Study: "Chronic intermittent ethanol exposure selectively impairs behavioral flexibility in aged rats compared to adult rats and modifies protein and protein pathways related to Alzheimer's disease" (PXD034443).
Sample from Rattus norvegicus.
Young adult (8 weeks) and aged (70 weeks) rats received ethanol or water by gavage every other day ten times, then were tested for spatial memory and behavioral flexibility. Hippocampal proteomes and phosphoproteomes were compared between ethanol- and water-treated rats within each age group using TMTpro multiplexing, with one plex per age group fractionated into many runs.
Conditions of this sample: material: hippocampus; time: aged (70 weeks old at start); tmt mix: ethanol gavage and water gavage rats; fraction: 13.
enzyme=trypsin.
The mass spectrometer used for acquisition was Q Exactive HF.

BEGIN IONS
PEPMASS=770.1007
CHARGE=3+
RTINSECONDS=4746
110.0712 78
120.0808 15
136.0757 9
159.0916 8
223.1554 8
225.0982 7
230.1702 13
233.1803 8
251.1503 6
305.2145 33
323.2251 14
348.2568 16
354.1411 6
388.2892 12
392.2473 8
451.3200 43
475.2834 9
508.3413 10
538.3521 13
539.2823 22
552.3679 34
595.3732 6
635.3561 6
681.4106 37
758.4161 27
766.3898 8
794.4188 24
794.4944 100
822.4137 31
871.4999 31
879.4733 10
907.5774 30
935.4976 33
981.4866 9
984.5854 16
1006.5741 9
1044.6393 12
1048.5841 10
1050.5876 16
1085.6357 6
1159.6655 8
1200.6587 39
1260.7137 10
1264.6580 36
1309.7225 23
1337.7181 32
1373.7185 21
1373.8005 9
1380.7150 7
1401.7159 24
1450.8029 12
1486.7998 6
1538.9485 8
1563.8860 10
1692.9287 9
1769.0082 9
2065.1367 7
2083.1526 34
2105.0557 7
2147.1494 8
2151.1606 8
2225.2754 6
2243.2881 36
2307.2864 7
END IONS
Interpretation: [TMTpro]-SM[Oxidation]PWILTDHILETK[TMTpro]
Certainty: confident, 98%
Theoretical neutral mass: 2307.2794 Da
Precursor error: +0.4 ppm
Explained intensity: 70%
Measured neutral mass: 2307.280 Da
Stretches of unproven order: P3-W4
Marked peaks: 110.07 is imm. H, 159.09 is imm. W, 223.16 is internal HI-CO, 251.15 is internal HI, 305.21 is intact tag, 354.14 is internal TDH, 392.25 is b1, 451.32 is y1, 475.28 is b2-CH4SO, 539.28 is b2, 552.37 is y2, 681.41 is y3, 758.42 is b4-CH4SO, 794.42 is a4, 794.49 is y4, 822.41 is b4, 871.50 is b5-CH4SO, 907.58 is y5, 935.50 is b5, 984.59 is b6-CH4SO, 1044.64 is y6, 1048.58 is b6, 1085.64 is b7-CH4SO, 1159.67 is y7, 1200.66 is b8-CH4SO, 1260.71 is y8, 1264.66 is b8, 1337.72 is b9-CH4SO, 1373.72 is a9, 1373.80 is y9, 1401.72 is b9, 1450.80 is b10-CH4SO, 1563.89 is b11-CH4SO, 1692.93 is b12-CH4SO